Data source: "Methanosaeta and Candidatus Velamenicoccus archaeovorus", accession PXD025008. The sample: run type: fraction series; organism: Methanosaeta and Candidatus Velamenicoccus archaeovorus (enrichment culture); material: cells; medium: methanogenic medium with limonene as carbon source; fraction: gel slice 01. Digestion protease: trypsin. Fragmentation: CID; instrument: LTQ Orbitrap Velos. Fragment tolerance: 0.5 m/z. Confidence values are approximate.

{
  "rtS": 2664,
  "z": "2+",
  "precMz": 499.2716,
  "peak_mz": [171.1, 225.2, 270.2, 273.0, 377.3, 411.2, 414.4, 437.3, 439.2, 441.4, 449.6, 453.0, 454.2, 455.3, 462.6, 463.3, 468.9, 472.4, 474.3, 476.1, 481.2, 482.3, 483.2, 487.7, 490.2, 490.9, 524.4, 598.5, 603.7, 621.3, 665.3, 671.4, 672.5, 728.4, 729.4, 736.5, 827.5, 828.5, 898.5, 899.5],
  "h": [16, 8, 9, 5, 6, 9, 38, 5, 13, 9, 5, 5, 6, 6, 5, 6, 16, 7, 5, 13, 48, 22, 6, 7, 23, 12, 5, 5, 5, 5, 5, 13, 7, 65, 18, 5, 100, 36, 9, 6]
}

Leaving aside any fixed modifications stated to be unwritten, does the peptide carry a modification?
No, nothing to report.

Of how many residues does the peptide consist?
The peptide is 9 residues long.

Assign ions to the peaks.
y3 +TEK 377.3, y4 +F 524.4, y5 +F 671.4, y6 +G 728.4, y7 +V 827.5, y7++ 414.4, y8 +A 898.5, b2 +VA 171.1, b3 +V 270.2, b5 +GF 474.3, b6 +F 621.3, precursor-H2O++ 490.2, y5 isotope 672.5, y6 isotope 729.4, y7 isotope 828.5, y8 isotope 899.5

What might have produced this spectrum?
VAVGFFTEK
Est. probability: 99%
Alternatives: n/a

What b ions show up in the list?
b2, b3, b5 and b6.